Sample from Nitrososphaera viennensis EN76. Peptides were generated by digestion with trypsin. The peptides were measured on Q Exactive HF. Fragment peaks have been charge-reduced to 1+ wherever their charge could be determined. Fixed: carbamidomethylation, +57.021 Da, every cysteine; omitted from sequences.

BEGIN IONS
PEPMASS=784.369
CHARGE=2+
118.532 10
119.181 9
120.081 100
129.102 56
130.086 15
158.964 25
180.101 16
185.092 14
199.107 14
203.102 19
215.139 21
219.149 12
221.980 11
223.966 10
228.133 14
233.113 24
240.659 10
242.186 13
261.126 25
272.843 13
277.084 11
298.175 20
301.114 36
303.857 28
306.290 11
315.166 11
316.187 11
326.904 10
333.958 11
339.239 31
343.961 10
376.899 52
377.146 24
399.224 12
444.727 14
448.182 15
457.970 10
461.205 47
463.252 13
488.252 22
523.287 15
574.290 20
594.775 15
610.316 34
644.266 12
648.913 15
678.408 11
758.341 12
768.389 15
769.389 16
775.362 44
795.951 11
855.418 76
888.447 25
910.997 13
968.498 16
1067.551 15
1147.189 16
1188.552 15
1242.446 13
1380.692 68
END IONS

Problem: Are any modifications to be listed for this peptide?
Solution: Yes, it bears oxidation on M2.

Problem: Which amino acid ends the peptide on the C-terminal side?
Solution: That is aspartate (D).

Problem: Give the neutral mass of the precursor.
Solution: Neutral mass: 1566.723 Da; formula: (m/z − 1.00728) × 2.

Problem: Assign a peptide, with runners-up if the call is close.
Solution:
- IM[Oxidation]EAISNIANDFVD [secure, 99%]

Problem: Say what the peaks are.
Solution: y2 at 233.113; b2 at 261.126; b4 at 461.205; b5 at 574.290; b7 at 775.362; b8 at 888.447; b11 at 1188.552; b7-NH3 at 758.341; int. AND at 301.114; int. ISN at 315.166; int. NDF at 377.146; int. ANDF at 448.182; immonium F at 120.081

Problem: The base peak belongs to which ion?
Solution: The peak at m/z 120.081 is assigned to immonium F, which represents the immonium ion of phenylalanine.

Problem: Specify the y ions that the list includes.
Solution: y2.

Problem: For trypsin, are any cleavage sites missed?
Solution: Missed cleavages: none.